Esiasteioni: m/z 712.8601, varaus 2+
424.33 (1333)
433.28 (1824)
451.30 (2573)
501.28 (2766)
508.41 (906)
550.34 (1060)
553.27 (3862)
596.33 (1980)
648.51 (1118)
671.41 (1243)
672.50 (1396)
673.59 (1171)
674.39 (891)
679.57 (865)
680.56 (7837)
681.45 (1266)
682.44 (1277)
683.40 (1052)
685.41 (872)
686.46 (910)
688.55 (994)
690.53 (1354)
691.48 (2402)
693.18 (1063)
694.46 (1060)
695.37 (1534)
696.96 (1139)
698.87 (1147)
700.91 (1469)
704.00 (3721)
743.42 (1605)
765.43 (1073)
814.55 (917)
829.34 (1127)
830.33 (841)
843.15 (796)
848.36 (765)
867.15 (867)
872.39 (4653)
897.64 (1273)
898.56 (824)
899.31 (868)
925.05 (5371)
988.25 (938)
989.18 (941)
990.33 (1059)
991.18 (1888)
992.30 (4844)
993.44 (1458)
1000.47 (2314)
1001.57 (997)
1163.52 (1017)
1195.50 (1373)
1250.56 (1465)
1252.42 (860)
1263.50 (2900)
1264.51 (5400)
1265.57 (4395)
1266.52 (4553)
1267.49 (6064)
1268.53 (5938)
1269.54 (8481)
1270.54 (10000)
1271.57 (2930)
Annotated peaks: y4+ 553.27, y5+ 682.44, y6+ 829.34, y7+ 992.30, b1+ 433.28, b2+ 596.33, b3+ 743.42, b4+ 872.39, b5+ 1000.47, b6+ 1163.52, b7+ 1250.56, prec-H2O++ 704.00, y7+ iso1 993.44, b5+ iso1 1001.57
Best candidate: (+304.21)-QYFEQYSR
Estimated confidence: 99%
Modified residues: a TMTpro tag on the N-terminus | Theoretical neutral mass: 1423.7057 Da | Mass error: -0.0 ppm | Backbone bonds with an ion: 7 of 7 | Species: Homo sapiens

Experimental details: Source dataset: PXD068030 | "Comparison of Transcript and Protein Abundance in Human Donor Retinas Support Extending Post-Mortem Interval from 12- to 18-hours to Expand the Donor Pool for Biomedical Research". The sample originates from Homo sapiens. The sample: material: retina (macular punch inferior to fovea); mixed in multiplex: post-mortem interval 12 h and 18 h, 7 donors; fraction: high pH fraction 22% acetonitrile. The proteins had been digested by trypsin. Spectra were recorded on Orbitrap Eclipse using CID fragmentation. Fragment m/z values are accurate only to about 0.5.